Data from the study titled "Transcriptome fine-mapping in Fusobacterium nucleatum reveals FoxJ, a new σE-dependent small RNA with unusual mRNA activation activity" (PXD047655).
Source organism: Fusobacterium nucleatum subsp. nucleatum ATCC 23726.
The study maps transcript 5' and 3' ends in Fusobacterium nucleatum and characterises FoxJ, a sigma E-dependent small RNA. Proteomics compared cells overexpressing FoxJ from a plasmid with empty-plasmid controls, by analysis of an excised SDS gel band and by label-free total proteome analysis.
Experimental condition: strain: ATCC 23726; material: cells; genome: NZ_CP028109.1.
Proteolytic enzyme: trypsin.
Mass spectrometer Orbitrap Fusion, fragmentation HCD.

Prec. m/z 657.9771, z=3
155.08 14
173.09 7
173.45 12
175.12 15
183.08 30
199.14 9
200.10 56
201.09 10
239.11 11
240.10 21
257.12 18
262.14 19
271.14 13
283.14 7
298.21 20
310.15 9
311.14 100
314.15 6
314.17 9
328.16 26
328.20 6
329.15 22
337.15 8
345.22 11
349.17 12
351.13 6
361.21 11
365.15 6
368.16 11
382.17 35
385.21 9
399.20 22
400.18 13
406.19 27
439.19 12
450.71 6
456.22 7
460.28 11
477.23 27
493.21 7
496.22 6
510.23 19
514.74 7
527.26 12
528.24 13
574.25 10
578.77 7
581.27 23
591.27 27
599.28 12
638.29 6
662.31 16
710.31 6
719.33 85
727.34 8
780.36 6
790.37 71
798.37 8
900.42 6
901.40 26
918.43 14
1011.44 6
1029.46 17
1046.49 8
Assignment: EAQAQAQAQQQAGANAGSDK
Confidence: high
Elemental formula: C77H126N28O33
Theoretical neutral mass: 1970.9042 Da
Mass error: +2.7 ppm
Share of listed intensity explained: 77%
Protein: Chaperone protein DnaK (dnaK, D5RES0)
Protein's organism: Fusobacterium nucleatum
Interpreted peaks:
  173.09 a2
  183.08 b2-H2O
  200.10 int. AQ
  201.09 b2
  257.12 int. QQ
  262.14 y2
  271.14 int. AQA
  311.14 b3-H2O
  314.15 int. AGAN
  328.16 int. QAQ
  329.15 b3
  349.17 y3
  382.17 b4-H2O
  399.20 int. AQAQ
  400.18 b4
  406.19 y4
  450.71 y10-H2O²⁺
  456.22 int. QAQQ
  477.23 y5
  510.23 b5-H2O
  514.74 y11-H2O²⁺
  528.24 b5
  574.25 y6-NH3
  578.77 y12-H2O²⁺
  581.27 b6-H2O
  591.27 y6
  599.28 b6
  662.31 y7
  710.31 b7-NH3
  719.33 y8
  727.34 b7
  780.36 b8-H2O
  790.37 y9
  798.37 b8
  900.42 y10-H2O
  901.40 y10-NH3
  918.43 y10
  1029.46 y11-NH3
  1046.49 y11